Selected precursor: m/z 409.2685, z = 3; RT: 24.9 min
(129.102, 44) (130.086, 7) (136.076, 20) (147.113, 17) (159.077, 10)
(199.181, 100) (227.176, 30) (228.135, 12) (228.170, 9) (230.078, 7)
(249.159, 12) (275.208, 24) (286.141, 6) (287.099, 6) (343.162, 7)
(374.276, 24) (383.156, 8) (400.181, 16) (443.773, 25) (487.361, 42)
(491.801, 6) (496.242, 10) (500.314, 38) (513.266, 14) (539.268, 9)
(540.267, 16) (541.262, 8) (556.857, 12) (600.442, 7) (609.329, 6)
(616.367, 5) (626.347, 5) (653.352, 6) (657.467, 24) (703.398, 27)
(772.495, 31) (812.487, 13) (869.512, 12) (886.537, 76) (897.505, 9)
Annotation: 199.181 a2+, 886.537 y8+, 129.102 y1-H2O+, 487.361 y4+, 500.314 y9++, 772.495 y7+, 227.176 b2+, 443.773 y8++, 275.208 y2+, 374.276 y3+, 657.467 y6+, 147.113 y1+, 400.181 internal INDG, 228.135 internal IN, 556.857 y10++, 869.512 y8-NH3+, 228.170 internal VK, 130.086 y1-NH3+, 230.078 internal ND, 343.162 internal IND, 600.442 y5+, 286.141 internal DGI, 287.099 internal NDG, 609.329 b6-NH3+, 491.801 y9-NH3++, 626.347 b6+
Putative peptide: LLINDGIIVKK
Confidence in the match: confident
Modified residues: none | Monoisotopic mass: 1224.7806 Da | Mass error: +2.5 ppm | Share of listed intensity explained: 78% | Bonds covered: 10 of 10 | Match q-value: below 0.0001 | Protein match: Large ribosomal subunit protein eL19 (rpl19e, Q6LXD5) | Residues the ladder does not order: none

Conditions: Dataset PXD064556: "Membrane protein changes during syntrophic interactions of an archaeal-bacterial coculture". Species in the dataset: Nitratidesulfovibrio vulgaris str. Hildenborough and Methanococcus maripaludis S2. Recorded for this sample: treatment: monoculture; material: whole cells; medium: CCMA medium, anaerobic, 37 °C; time: stationary phase. The digesting enzyme was trypsin. The instrument was Orbitrap Exploris 480, and the fragmentation method was HCD.